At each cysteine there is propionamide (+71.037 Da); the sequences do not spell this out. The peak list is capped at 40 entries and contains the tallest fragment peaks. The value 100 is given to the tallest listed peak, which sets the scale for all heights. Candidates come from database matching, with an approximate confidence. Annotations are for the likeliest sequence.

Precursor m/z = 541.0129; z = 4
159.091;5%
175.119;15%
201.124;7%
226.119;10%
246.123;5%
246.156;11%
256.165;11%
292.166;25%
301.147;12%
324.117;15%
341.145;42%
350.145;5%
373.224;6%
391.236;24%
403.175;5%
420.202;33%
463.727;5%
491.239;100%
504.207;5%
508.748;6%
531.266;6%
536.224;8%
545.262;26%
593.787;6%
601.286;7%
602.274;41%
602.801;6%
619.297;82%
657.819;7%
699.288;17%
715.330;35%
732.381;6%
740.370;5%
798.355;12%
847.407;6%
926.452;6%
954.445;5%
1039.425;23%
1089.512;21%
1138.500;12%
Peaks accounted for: y4 (491.239) | y5 (619.297) | internal PQD (341.145) | y5-NH3 (602.274) | b11++ (715.330) | y3 (420.202) | b8++ (545.262) | b2 (292.166) | b3 (391.236) | b8 (1089.512) | internal PDHWY (699.288) | y1 (175.119) | y2 (246.156) | internal PQ (226.119) | internal PDHW (536.224) | b10++ (657.819) | y6 (732.381) | y7 (847.407) | b9++ (593.787) | b7 (926.452) | b3-H2O (373.224) | b7++ (463.727) | imm W (159.091) | y3-NH3 (403.175) | y4++ (246.123) | internal YPQD (504.207) | internal PDH (350.145) | b6 (740.370)
First choice: YKVPDHWYPQDLQACAR
Estimated probability: 0.99
PTMs: only the fixed ones
Formula: C98H141N27O27S
Monoisotopic mass: 2160.0211 Da
Backbone bonds with an ion: 13 of 16
Protein: Glutathione S-transferase theta-1 (GSTT1, Q2NL00)
Taxon: Bos taurus
Neutral mass: 2160.022 Da

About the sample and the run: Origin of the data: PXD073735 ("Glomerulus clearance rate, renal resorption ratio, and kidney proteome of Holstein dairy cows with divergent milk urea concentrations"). Taxonomy: Bos taurus. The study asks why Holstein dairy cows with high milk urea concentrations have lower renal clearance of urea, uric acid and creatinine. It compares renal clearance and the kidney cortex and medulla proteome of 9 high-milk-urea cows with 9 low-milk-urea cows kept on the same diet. Sample conditions: strain: German Holstein; material: kidney cortex and medulla; medium: total mixed ration, 15% crude protein. The protease used was trypsin. The peptides were measured on Q Exactive HF.